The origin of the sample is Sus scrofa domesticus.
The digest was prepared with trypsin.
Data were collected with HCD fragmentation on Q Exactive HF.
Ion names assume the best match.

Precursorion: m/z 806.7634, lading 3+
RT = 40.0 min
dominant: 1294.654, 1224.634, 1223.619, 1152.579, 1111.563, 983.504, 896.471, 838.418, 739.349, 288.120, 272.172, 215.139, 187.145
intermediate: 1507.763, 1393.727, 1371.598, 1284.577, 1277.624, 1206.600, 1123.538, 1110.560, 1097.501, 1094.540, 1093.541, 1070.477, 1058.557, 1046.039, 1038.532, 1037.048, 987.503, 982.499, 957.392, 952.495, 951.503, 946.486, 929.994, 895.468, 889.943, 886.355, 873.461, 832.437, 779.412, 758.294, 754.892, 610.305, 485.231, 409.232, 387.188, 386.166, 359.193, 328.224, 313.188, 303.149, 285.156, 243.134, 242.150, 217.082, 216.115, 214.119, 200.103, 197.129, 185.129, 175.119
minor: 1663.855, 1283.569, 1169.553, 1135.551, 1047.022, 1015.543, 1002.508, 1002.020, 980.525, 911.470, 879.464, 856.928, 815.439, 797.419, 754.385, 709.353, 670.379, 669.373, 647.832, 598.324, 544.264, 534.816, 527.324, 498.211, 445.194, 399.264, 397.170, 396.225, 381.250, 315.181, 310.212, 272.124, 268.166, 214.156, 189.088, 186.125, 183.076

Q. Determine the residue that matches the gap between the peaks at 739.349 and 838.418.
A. The gap amounts to 99.069; the matching residue is valine (V) at residue mass 99.068.

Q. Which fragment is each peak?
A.
175.119,y1 +R
272.172,y2 +P
409.232,y3 +H
610.305,y5 +SN
739.349,y6 +E
838.418,y7 +V
951.503,y8 +L
1038.532,y9 +S
1152.579,y10 +N
1223.619,y11 +A
1294.654,y12 +A
647.832,y12²⁺
1393.727,y13 +V
1507.763,y14 +N
754.385,y14²⁺
1663.855,y16 +GV
832.437,y16²⁺
889.943,y17²⁺ +D
946.486,y18²⁺ +I
1046.039,y20²⁺ +AQ
215.139,b2 +TL
328.224,b3 +I
399.264,b4 +A
527.324,b5 +Q
1135.551,y10-NH3
1206.600,y11-NH3
1277.624,y12-NH3
197.129,b2-H2O
310.212,b3-H2O
381.250,b4-H2O
187.145,a2
185.129,IA internal
186.125,VN-CO internal
189.088,ES-CO internal
200.103,AQ internal
214.119,VN internal
214.156,QI-CO internal
217.082,ES internal
242.150,QI internal
272.124,DGV internal
285.156,NVA internal
313.188,IAQ internal
386.166,DGVN internal

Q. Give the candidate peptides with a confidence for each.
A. TLIAQIDGVNVAANSLVESNHPR 99%
Probable second peptide in the scan: LESDVLAQMEYC[Carbamidomethyl]R [z=2] - b2 243.134, b4 445.194, y3 498.211, b5 544.264, y5 758.294, y6 886.355, y7 957.392, y8 1070.477, y9 1169.553, y10 1284.577, y11 1371.598